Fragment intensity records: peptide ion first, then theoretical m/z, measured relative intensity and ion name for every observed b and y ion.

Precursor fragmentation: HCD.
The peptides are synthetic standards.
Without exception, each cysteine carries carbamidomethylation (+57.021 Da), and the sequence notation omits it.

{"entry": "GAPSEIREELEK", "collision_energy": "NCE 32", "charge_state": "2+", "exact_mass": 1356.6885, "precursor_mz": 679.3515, "peak_mz": [129.066,147.113,226.119,276.155,313.151,389.239,442.193,458.759,485.235,518.282,523.280,541.777,555.277,566.796,615.322,647.325,650.841,711.378,803.426,840.421,916.510,969.464,1045.552,1082.548,1132.584,1211.590,1229.637], "abundance": [4,14,1,7,1,4,1,1,1,2,1,1,1,2,100,1,5,1,3,2,5,7,3,6,7,11,9], "ion": ["b2","y1","b3","y2","b4","y3","b5","y7++","b9++","y4","y8++","b10++","b6","y9++","y10++","y5","y11++","b7","y6","b8","y7","b9","y8","b10","y9","b11","y10"]}

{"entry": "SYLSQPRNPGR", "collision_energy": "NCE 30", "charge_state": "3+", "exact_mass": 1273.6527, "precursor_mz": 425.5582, "peak_mz": [175.119,232.140,251.103,329.193,348.699,364.187,412.728,416.719,443.236,456.244,512.786,594.318,599.337,696.390], "abundance": [4,1,7,2,5,1,3,1,1,38,100,8,1,2], "ion": ["y1","y2","b2","y3","y6++","b3","y7++","b7++","y4","y8++","y9++","y10++","y5","y6"]}

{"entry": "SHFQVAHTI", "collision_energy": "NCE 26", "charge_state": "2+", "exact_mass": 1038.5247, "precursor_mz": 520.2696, "peak_mz": [132.102,225.098,233.150,335.669,370.208,372.167,404.198,441.246,454.722,476.754,500.225,540.314,599.294,668.373,670.331,807.390,815.441,908.437], "abundance": [2,100,20,1,14,24,36,9,49,16,9,7,11,14,20,10,59,1], "ion": ["y1","b2","y2","b6++","y3","b3","b7++","y4","b8++","y8++","b4","y5","b5","y6","b6","b7","y7","b8"]}

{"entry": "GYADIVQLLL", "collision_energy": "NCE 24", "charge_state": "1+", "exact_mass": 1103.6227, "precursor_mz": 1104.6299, "peak_mz": [486.329,520.240,585.397,619.309,747.367,860.451,973.535,1047.609], "abundance": [12,13,5,17,29,99,100,13], "ion": ["y4","b5","y5","b6","b7","b8","b9","y9"]}

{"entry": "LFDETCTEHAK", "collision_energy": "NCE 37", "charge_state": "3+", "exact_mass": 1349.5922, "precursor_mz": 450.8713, "peak_mz": [147.113,218.150,261.160,355.209,373.169,376.187,423.692,484.251,585.299,745.330,846.377,975.420,1090.447], "abundance": [61,52,12,100,14,6,13,38,77,65,73,20,20], "ion": ["y1","y2","b2","y3","y6++","b3","y7++","y4","y5","y6","y7","y8","y9"]}